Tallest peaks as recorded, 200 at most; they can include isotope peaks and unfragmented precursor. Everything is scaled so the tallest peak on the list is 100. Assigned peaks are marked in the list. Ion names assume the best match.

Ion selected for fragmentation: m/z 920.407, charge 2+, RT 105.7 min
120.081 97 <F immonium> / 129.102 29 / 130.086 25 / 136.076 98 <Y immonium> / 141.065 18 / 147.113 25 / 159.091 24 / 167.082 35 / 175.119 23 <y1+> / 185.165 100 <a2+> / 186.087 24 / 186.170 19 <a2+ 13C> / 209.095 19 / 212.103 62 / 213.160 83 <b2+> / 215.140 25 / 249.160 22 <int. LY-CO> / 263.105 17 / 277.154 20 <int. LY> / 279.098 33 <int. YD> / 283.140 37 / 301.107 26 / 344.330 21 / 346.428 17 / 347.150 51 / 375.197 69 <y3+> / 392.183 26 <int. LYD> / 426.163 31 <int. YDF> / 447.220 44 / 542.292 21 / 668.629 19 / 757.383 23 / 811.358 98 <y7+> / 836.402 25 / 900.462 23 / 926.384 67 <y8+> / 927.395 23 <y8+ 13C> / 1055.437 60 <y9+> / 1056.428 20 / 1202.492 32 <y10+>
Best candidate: VLYDFFEN(deam)GTYDAER
Match confidence: very strong, 99%
PTMs: deamidation on N8; Monoisotopic mass: 1838.7999 Da; Explained intensity: 59%; Cleavages seen: 7 of 14; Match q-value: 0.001

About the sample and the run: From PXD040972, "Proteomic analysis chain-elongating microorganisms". Sample details: organism: Clostridium kluyveri-dominated enrichment culture; material: cell pellet; medium: mineral medium. Peptides were generated by digestion with trypsin. These are HCD spectra acquired on Q Exactive.